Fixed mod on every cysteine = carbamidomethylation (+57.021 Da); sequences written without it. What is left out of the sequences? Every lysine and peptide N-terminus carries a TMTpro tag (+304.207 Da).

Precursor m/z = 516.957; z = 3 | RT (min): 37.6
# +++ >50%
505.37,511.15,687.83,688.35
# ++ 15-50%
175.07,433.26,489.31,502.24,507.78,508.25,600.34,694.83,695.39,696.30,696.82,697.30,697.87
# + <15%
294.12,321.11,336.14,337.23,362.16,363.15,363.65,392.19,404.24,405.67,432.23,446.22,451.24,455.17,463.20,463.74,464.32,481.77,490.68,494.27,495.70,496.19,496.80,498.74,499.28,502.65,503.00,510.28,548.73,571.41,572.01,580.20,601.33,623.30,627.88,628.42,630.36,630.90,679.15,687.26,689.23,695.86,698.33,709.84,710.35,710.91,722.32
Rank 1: RAGHTVIGYDR - almost certain
Molecular formula: C61[13C]7H110N20[15N]2O19 | Intensity explained: 28% | Bonds covered: 5 of 10 | Neutral mass: 1547.849 Da | Order not fixed by the main ion series: R1-T5, G8-Y9
Fragment assignments:
  175.07 y(1)
  433.26 a(1)
  463.74 b(6)²⁺
  510.28 y(4)
  511.15 prec-H2O³⁺
  571.41 b(3)-H2O
  623.30 y(5)
  630.36 b(9)²⁺
  687.83 b(10)²⁺
  722.32 y(6)

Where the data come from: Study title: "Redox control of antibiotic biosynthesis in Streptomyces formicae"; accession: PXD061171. The sample is from Streptomyces formicae. Digestion protease: trypsin. Spectra were recorded on Orbitrap Eclipse using CID fragmentation. The fragment scans are low resolution (about ±0.5 m/z).